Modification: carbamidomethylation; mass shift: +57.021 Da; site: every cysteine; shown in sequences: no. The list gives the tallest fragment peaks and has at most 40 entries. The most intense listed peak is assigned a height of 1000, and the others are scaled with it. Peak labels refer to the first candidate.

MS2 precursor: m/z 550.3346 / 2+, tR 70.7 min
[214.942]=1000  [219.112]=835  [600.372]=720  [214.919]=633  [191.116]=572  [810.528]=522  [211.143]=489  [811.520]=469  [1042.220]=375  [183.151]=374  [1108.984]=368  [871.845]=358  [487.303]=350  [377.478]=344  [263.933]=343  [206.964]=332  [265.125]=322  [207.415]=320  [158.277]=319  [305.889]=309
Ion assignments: 487.303: y5, 600.372: y6 +I, 810.528: y8 +PL, 219.112: b2 +FA, 191.116: a2
Rank 1: FAAPLIAAGLR
Assignment confidence: 0.90
Also possible: none
Modifications: none; Chemical formula: C52H86N14O12; Error: -0.3 ppm; Backbone bonds with an ion: 4 of 10; Order not fixed by the main ion series: F1-A2, P4-L5, A7-R11

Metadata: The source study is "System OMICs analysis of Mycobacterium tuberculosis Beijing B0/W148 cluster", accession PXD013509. Sample from Mycobacterium tuberculosis. The sample: material: cells; medium: Middlebrook 7H9 with OADC; extract: whole-cell lysate, in-gel trypsin digest. Proteolytic enzyme: trypsin. Spectra were acquired on Q Exactive.